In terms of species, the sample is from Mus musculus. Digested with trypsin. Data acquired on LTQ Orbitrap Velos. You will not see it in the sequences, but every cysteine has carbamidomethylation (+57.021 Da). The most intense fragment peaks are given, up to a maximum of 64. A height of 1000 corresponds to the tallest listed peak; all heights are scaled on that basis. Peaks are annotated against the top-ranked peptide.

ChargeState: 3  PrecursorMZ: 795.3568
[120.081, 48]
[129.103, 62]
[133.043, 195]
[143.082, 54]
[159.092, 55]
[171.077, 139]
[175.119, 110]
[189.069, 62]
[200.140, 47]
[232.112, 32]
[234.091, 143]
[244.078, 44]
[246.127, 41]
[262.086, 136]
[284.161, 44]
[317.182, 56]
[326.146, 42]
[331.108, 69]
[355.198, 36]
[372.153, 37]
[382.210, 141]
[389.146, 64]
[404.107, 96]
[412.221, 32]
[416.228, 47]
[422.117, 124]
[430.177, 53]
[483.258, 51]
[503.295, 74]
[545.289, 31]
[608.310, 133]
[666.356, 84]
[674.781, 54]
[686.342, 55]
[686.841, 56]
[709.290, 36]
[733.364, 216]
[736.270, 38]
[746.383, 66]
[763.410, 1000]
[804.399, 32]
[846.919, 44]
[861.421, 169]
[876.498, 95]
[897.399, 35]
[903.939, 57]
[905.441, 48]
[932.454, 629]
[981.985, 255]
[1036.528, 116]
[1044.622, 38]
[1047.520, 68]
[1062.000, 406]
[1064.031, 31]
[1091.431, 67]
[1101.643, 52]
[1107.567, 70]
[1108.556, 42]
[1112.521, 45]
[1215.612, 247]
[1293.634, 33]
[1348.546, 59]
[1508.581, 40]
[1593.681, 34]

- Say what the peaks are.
  175.119 y(1), 503.295 y(4), 666.356 y(5), 763.410 y(6), 382.210 y(6)^2+, 876.498 y(7), 1036.528 y(8), 1107.567 y(9), 1293.634 y(10), 846.919 y(14)^2+, 903.939 y(15)^2+, 932.454 y(16)^2+, 981.985 y(17)^2+, 1062.000 y(18)^2+, 1112.521 y(19)^2+, 262.086 b(2), 422.117 b(3), 1091.431 b(10), 1348.546 b(12), 674.781 b(12)^2+, 1508.581 b(13), 746.383 y(6)-NH3, 244.078 b(2)-H2O, 404.107 b(3)-H2O, 133.043 a(1), 234.091 a(2), 159.092 imm(W)

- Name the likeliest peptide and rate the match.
  #1 CTCVGNGRGEWACIPYSQLR, 0.99

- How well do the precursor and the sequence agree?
  Using the theoretical m/z of 795.3613, one obtains an error of -5.6 ppm.

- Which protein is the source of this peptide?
  Fibronectin (Fn1, P11276), residues 496 to 515.